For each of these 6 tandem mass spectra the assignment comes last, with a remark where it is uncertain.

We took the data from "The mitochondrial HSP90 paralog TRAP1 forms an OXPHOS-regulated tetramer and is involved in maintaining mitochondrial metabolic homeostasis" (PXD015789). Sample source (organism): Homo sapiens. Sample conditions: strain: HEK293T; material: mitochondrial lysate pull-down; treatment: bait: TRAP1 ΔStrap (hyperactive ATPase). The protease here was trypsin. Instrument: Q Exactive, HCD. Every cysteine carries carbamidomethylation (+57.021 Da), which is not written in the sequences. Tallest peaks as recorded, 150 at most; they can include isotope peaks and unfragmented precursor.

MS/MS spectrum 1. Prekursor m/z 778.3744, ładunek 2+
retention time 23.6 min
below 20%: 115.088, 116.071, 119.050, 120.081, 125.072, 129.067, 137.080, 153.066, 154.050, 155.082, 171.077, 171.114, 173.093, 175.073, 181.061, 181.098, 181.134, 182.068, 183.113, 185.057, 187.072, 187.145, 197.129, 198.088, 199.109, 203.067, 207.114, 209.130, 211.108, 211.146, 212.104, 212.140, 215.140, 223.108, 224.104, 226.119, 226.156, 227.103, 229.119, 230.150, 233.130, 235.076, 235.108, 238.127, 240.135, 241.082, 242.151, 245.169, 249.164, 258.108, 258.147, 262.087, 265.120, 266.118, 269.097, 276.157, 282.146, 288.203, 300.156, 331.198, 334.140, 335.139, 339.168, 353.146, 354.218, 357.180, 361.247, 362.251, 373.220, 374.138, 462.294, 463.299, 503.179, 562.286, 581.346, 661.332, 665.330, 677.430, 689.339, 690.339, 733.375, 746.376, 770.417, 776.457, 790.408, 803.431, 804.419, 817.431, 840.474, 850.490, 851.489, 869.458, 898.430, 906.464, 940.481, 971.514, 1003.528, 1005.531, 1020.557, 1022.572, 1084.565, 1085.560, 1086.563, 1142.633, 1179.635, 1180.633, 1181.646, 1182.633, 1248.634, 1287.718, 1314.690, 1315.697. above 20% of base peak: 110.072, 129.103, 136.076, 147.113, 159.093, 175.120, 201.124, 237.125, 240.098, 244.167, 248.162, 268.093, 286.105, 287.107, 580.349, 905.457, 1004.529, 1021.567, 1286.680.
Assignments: y1 (147.113); y2 (276.157); y5 (562.286); y6 (690.339); y7 (803.431); y8 (940.481); y10 (1182.633); y11 2+ (665.330); b2 (227.103); b3 (374.138); b4 (503.179); y1-H2O (129.103); y2-H2O (258.147); a2 (199.109); parent-CH4SO 2+ (746.376); immonium H (110.072)
ID: PEM[Oxidation]EIHLQTNAEK - fairly confident
Modifications: oxidation on M3
Share of listed intensity explained: 17%
Bond coverage: 9 of 12
Precursor neutral mass: 1554.734 Da

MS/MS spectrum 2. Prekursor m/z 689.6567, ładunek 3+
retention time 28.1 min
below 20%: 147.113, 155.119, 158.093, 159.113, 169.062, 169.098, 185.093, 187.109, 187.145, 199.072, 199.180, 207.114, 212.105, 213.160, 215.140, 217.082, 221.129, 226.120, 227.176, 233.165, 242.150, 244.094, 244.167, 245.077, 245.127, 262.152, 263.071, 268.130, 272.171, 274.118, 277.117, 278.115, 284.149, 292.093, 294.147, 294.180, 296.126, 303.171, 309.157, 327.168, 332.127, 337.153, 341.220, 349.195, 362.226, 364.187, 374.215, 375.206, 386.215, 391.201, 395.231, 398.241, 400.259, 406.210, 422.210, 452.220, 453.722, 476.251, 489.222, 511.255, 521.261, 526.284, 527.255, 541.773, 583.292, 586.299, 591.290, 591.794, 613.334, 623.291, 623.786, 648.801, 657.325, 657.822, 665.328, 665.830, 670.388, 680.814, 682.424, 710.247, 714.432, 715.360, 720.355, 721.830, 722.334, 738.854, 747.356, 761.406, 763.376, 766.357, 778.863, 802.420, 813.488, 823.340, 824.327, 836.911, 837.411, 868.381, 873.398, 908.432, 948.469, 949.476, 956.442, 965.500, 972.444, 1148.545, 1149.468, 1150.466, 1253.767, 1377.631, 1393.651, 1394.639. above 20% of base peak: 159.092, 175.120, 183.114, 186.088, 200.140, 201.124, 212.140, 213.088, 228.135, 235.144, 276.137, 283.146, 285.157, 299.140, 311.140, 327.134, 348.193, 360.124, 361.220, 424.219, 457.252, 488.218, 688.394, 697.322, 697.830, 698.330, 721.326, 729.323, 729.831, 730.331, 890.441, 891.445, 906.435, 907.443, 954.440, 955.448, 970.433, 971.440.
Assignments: y1 (175.120); y2 (262.152); y3 (361.220); y4 (476.251); y8 (954.440); y9 2+ (541.773); y10 2+ (623.291); y12 2+ (729.323); y13 2+ (778.863); b2 (201.124); b3 (348.193); b4 (511.255); y1-NH3 (158.093); y2-NH3 (245.127); y8-CH4SO (890.441); y10-CH4SO 2+ (591.290); y12-CH4SO (1393.651); b2-H2O (183.114); b3 isotope (349.195); y3 isotope (362.226); y10-CH4SO 2+ isotope (591.794); y12 2+ isotope (729.831); y12 2+ 2nd isotope (730.331); y8-CH4SO isotope (891.445); y8 isotope (955.448)
ID: SIFYVPDM[Dioxidation]KPSM[Oxidation]FDVSR - fairly confident
Modifications: dioxidation on M8 and oxidation on M12
Share of listed intensity explained: 23%
Bond coverage: 11 of 16
Precursor neutral mass: 2065.948 Da

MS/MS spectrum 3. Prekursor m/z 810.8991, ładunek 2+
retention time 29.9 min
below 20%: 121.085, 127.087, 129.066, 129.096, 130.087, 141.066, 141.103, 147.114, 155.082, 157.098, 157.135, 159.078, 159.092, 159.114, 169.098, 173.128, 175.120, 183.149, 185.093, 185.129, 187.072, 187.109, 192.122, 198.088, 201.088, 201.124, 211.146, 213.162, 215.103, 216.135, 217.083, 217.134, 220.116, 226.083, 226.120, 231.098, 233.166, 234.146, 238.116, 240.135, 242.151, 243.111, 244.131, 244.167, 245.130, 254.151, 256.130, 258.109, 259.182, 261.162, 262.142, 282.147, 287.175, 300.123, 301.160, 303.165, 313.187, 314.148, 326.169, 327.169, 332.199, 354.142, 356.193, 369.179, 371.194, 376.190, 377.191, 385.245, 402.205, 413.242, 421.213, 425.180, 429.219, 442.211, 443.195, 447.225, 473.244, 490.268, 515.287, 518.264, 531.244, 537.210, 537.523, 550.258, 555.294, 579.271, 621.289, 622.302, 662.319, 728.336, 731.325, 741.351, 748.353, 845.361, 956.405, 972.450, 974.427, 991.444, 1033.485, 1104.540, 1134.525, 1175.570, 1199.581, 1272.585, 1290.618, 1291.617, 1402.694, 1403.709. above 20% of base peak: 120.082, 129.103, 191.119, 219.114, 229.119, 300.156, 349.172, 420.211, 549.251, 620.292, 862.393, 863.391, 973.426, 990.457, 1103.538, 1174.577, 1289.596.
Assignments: y1 (147.114); y2 (262.142); y3 (349.172); y4 (420.211); y5 (549.251); y6 (620.292); y7 (748.353); y8 (862.393); y9 (990.457); y10 (1103.538); y11 (1174.577); y12 (1289.596); y13 (1402.694); b2 (219.114); b3 (332.199); b4 (447.225); b5 (518.264); y1-H2O (129.103); y1-NH3 (130.087); y2-H2O (244.131); y4-H2O (402.205); y5-H2O (531.244); y7-NH3 (731.325); y8-NH3 (845.361); y9-H2O (972.450); y9-NH3 (973.426); y11-NH3 2+ (579.271); y12-NH3 (1272.585); b4-H2O (429.219); a2 (191.119); a5 (490.268); internal AS-H2O (141.066); internal AL-CO (157.135); internal AS (159.078); internal AL (185.129); internal DA (187.072); internal AE (201.088); internal LD-CO (201.124); internal LD (229.119); internal FL-CO (233.166); internal LQ (242.151); internal QN (243.111); internal FL (261.162); internal LDA (300.156); internal ALQ (313.187); internal NQA (314.148); internal LQN (356.193); internal FLD (376.190); internal LDAL (413.242); immonium F (120.082); immonium F isotope (121.085); a2 isotope (192.122); b2 isotope (220.116); internal LDA isotope (301.160); internal FLD isotope (377.191); y4 isotope (421.213); y5 isotope (550.258); y8 isotope (863.391); y9-NH3 isotope (974.427); y10 isotope (1104.540); y13 isotope (1403.709)
ID: AFLDALQNQAEASS[Formyl]K - fairly confident
Modifications: formylation on S14
Share of listed intensity explained: 74%
Bond coverage: 13 of 14
Precursor neutral mass: 1619.784 Da

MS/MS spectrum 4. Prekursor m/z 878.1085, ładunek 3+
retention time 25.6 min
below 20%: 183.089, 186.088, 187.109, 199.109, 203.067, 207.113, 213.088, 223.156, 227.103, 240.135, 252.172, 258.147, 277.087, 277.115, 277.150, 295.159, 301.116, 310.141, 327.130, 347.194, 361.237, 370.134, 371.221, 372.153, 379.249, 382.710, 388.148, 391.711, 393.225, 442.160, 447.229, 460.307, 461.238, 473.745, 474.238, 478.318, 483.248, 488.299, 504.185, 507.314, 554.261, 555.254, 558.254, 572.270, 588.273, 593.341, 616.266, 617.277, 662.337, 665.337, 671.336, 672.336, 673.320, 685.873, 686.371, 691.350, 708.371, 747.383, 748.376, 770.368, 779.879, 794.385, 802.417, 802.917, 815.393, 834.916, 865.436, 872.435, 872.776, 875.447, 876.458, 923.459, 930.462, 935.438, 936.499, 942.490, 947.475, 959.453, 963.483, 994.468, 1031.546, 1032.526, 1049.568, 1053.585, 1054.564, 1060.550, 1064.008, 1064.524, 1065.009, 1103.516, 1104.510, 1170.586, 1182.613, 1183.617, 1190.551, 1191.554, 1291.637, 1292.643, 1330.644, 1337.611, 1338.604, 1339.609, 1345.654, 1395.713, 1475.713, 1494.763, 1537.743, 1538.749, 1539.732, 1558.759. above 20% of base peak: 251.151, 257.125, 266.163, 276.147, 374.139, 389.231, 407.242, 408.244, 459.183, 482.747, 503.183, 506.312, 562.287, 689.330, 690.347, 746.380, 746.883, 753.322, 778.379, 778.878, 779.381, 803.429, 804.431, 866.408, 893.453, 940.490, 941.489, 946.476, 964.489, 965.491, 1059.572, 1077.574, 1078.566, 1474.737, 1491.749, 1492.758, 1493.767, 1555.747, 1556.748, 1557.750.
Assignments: y3 (347.194); y4 (461.238); y5 (562.287); y6 (690.347); y7 (803.429); y8 (940.490); y10 (1182.613); y11 2+ (665.337); y13 (1555.747); y13 2+ (778.379); y14 2+ (834.916); y19 2+ (1064.008); b3 (407.242); b4 (506.312); b5 (593.341); b6 (708.371); b8 (893.453); b8 2+ (447.229); b9 (964.489); b9 2+ (482.747); b10 (1077.574); y2-H2O (258.147); y6-NH3 (673.320); y8-NH3 (923.459); y13-CH4SO (1491.749); y13-H2O (1537.743); y13-CH4SO 2+ (746.380); y14-CH4SO 2+ (802.917); b2-H2O (276.147); b3-H2O (389.231); b4-H2O (488.299); b8-H2O (875.447); b9-H2O (946.476); b9-H2O 2+ (473.745); b9-NH3 2+ (474.238); b10-H2O (1059.572); b10-NH3 (1060.550); b17-NH3 2+ (963.483); a2 (266.163); a3 (379.249); a4 (478.318); a9 (936.499); parent-NH3 3+ (872.435); internal GQ (186.088); internal VS (187.109); internal PE-CO (199.109); internal SD (203.067); internal IH-CO (223.156); internal PE (227.103); internal IH (251.151); internal GQA (257.125); internal EM[Oxidation] (277.087); internal DGQ (301.116); internal DGQA (372.153); internal PEM[Oxidation] (374.139); internal SDGQ (388.148); internal PEM[Oxidation]E (503.183); internal PEM[Oxidation]EI (616.266); internal PEM[Oxidation]EIH (753.322); b2-H2O isotope (277.150); b3 isotope (408.244); b9 2+ isotope (483.248); internal PEM[Oxidation]E isotope (504.185); b4 isotope (507.314); y6 isotope (691.350); y13-CH4SO 2+ isotope (746.883); y13-CH4SO 2+ 2nd isotope (747.383); y13 2+ isotope (778.878); y13 2+ 2nd isotope (779.381); y13 2+ 3rd isotope (779.879); y7 isotope (804.431); parent-NH3 3+ isotope (872.776); b8-H2O isotope (876.458); y8 isotope (941.489); y8 2nd isotope (942.490); b9-H2O isotope (947.475); b9 isotope (965.491); y10 isotope (1183.617); y13-CH4SO isotope (1492.758); y13-CH4SO 2nd isotope (1493.767); y13-CH4SO 3rd isotope (1494.763); y13-H2O isotope (1538.749); y13 isotope (1556.748); y13 2nd isotope (1557.750); y13 3rd isotope (1558.759)
ID: HK[Formyl]LVSDGQALPEM[Oxidation]EIHLQTNAEK - tentative; [Formyl]-HKLVSDGQALPEM[Oxidation]EIHLQTNAEK - doubtful
Precursor neutral mass: 2631.304 Da

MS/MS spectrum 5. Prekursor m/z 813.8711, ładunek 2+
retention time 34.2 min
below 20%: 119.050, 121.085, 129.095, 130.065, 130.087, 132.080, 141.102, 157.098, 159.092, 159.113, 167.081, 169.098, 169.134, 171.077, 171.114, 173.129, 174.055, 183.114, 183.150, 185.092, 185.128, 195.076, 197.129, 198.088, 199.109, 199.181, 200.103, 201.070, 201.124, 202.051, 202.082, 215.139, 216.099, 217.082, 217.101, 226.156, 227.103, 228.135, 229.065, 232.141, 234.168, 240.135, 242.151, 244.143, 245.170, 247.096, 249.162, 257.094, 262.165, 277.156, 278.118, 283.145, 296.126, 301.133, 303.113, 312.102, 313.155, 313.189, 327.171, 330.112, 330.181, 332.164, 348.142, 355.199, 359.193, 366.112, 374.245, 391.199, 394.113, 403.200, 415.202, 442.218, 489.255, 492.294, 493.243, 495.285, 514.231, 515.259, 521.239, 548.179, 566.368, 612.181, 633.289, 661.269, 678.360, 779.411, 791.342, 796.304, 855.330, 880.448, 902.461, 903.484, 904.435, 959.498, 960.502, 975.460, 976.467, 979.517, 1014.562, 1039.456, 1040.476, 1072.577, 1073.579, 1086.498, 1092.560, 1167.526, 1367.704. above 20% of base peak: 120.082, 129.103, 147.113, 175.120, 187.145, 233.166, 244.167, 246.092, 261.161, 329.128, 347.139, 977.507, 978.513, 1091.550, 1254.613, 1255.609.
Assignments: y1 (147.113); y2 (244.167); y3 (359.193); y8 (1039.456); y9 (1167.526); b2 (246.092); b3 (347.139); y1-H2O (129.103); y1-NH3 (130.087); y2-H2O (226.156); y6-CH4SO (791.342); y8-CH4SO (975.460); b2-NH3 (229.065); b3-H2O (329.128); b3-NH3 (330.112); internal LQA (313.189); internal WM[Oxidation]M[Dioxidation]D (612.181); immonium W (159.092); y2 isotope (245.170); b2 isotope (247.096); b3 isotope (348.142); y8-CH4SO isotope (976.467)
ID: MNTLQAIWM[Oxidation]M[Dioxidation]DPK - doubtful; MNTLQAIW[Dioxidation]M[Oxidation]MDPK - doubtful; MNTLQAIW[Dioxidation]MM[Oxidation]DPK - doubtful
Precursor neutral mass: 1625.728 Da

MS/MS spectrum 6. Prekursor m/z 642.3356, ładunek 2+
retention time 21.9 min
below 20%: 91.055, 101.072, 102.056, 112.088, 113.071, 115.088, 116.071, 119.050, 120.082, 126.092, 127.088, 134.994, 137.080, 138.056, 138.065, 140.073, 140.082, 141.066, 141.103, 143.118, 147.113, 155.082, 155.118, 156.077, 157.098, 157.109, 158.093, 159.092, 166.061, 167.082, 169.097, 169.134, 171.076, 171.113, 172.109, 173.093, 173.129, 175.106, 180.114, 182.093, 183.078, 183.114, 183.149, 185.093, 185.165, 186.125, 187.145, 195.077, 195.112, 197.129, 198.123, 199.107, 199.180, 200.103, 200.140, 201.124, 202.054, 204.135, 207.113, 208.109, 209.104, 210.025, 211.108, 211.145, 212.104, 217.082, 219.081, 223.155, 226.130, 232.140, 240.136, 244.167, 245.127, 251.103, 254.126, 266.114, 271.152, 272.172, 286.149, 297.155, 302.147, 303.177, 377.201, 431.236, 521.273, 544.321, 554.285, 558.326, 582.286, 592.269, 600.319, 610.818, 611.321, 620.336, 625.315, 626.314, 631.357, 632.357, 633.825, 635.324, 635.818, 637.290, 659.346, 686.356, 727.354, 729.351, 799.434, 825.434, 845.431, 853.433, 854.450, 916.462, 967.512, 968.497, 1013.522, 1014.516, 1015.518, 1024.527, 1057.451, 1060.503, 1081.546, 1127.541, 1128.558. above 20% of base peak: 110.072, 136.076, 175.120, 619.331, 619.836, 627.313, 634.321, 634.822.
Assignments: y1 (175.120); y2 (232.140); y3 (303.177); y4 (431.236); y5 (544.321); y6 (659.346); y7 (845.431); y8 (916.462); y9 (1013.522); b2 (271.152); b5 (625.315); b7 (853.433); y1-H2O (157.109); y1-NH3 (158.093); y3-NH3 (286.149); b2-NH3 (254.126); a7 (825.434); parent-NH3 2+ (633.825); immonium Q (101.072); immonium R-NH3 (112.088); immonium W (159.092); b5 isotope (626.314); y9 isotope (1014.516); y9 2nd isotope (1015.518)
ID: RNPAWS[Formyl]LQAGR - fairly confident
Modifications: formylation on S6
Share of listed intensity explained: 22%
Bond coverage: 9 of 10
Precursor neutral mass: 1282.657 Da